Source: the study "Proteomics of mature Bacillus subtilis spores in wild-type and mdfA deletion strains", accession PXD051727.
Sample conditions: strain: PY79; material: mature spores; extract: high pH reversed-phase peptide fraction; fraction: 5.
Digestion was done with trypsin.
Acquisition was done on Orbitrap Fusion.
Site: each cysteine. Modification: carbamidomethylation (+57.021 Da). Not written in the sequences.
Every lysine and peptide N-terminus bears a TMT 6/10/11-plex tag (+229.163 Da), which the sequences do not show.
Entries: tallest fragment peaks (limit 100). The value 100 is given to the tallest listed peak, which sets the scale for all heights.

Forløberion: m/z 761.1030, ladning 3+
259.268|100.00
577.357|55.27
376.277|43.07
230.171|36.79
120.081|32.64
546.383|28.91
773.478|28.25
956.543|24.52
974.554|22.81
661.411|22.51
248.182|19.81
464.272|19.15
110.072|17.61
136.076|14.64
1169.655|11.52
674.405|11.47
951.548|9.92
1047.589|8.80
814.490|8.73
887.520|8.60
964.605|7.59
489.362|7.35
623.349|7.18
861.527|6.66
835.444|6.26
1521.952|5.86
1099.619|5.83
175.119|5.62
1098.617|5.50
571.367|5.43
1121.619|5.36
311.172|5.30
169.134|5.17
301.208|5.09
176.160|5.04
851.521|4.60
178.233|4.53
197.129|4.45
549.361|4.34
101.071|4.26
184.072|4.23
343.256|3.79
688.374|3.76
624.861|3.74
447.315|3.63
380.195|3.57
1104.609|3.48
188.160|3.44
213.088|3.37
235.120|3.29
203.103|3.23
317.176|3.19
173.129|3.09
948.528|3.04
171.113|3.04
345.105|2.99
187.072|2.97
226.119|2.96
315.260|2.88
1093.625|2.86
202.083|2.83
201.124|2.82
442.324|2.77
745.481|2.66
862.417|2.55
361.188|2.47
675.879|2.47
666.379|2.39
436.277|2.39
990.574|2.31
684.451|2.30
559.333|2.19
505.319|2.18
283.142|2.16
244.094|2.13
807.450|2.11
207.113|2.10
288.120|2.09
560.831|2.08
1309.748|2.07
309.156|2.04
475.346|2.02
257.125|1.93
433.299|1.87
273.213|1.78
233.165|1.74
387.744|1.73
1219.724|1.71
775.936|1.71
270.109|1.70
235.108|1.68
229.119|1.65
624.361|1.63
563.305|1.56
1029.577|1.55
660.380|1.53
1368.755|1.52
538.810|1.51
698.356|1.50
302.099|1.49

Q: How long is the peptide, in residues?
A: It contains 17 residues.

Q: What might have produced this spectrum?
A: AYLPVNSFLGETVDGIK
P(correct): 99%

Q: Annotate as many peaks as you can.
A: {"120.081": "immonium F", "136.076": "immonium Y", "169.134": "internal PV-CO", "171.113": "internal LG", "173.129": "internal TV-CO", "184.072": "internal NS-H2O", "187.072": "internal GE", "197.129": "internal PV", "201.124": "internal TV", "202.083": "internal NS", "207.113": "internal SF-CO", "230.171": "cleaved tag", "235.108": "internal SF", "270.109": "internal GET-H2O", "273.213": "a1", "288.120": "internal GET", "301.208": "b1", "311.172": "internal PVN", "376.277": "y1", "436.277": "a2", "464.272": "b2", "489.362": "y2", "546.383": "y3", "549.361": "a3", "577.357": "b3", "661.411": "y4", "674.405": "b4", "745.481": "a5", "773.478": "b5", "861.527": "y6", "887.520": "b6", "956.543": "b7-H2O", "974.554": "b7", "990.574": "y7", "1029.577": "y8-H2O", "1047.589": "y8", "1093.625": "a8", "1121.619": "b8"}